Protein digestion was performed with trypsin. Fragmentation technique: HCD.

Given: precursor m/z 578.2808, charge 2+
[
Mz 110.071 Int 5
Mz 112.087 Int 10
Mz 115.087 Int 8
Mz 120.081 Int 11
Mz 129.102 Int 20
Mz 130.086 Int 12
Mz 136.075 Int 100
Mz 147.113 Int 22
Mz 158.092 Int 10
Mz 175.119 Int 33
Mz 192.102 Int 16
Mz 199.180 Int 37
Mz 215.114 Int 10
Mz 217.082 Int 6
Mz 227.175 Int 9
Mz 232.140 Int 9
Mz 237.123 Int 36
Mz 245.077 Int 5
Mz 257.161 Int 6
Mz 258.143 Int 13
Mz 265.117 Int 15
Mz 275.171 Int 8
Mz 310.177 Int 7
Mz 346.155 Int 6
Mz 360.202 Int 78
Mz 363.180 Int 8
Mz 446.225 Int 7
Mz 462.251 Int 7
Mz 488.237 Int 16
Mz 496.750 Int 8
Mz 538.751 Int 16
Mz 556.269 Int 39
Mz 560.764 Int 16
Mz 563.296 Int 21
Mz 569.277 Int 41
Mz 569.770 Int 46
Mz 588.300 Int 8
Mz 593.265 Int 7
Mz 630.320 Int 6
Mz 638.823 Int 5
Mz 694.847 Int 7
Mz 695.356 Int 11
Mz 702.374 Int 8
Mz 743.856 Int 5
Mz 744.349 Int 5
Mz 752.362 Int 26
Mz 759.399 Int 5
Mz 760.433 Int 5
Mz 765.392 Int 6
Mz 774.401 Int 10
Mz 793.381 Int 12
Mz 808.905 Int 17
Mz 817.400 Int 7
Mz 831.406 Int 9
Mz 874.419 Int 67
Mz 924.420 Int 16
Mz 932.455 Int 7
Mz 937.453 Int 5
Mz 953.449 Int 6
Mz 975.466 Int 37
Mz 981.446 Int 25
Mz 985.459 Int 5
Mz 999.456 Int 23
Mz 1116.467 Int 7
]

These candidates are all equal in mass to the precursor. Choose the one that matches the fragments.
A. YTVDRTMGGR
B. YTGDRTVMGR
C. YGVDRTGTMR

Choice B, YTGDRTVMGR.

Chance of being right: 99%
Fragment assignments: 136.075 is Y immonium; 360.202 is y6 2+; 874.419 is y8-NH3; 569.770 is precursor-NH3 2+; 569.277 is precursor-H2O 2+; 975.466 is y9-NH3; 237.123 is a2; 175.119 is y1; 981.446 is b9; 563.296 is y5; 924.420 is b8; 488.237 is y9-NH3 2+; 265.117 is b2; 793.381 is b7; 215.114 is y2-NH3; 112.087 is R-NH3 immonium; 158.092 is y1-NH3; 232.140 is y2; 363.180 is y3; 702.374 is y6-NH3; 496.750 is y9 2+; 462.251 is y4; 817.400 is y7-NH3; 446.225 is y8 2+; 593.265 is b5; 953.449 is a9; 765.392 is a7; 346.155 is y3-NH3